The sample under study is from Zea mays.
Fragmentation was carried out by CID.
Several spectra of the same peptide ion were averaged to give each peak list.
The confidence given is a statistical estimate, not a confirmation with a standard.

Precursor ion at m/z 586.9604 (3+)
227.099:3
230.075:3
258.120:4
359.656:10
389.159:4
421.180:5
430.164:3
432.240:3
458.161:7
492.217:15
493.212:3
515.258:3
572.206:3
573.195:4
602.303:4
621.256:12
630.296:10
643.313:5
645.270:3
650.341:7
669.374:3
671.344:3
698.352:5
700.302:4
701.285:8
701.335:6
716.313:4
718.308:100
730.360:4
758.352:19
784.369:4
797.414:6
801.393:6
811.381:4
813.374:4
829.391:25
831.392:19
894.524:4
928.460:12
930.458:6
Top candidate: WAMLGAAGAVIPEAC[Carbamidomethyl]NK
How sure: 0.99
Not ruled out: none close
Formula: C77H123N21O22S2
Monoisotopic mass: 1757.8593 Da
Matched intensity: 83%
Bond coverage: 11 of 16
Order taken from the database: W1-A2, L4-A6, C15-K17
Peak identities: y6 at 718.308 | b9 at 829.391 | y7 at 831.392 | b8 at 758.352 | y4 at 492.217 | b10 at 928.460 | y5 at 621.256 | y6 2+ at 359.656 | b6 at 630.296 | y6-NH3 at 701.285 | int. PEAC[Carbamidomethyl] at 458.161 | y8 at 930.458 | b7 at 701.335 | a9 at 801.393 | y3 at 421.180 | y6-H2O at 700.302 | b9-H2O at 811.381 | y7-H2O at 813.374 | b2 at 258.120 | a6 at 602.303 | a8 at 730.360 | b3 at 389.159 | y4 iso1 at 493.212 | int. PEAC[Carbamidomethyl]N at 572.206 | int. PE at 227.099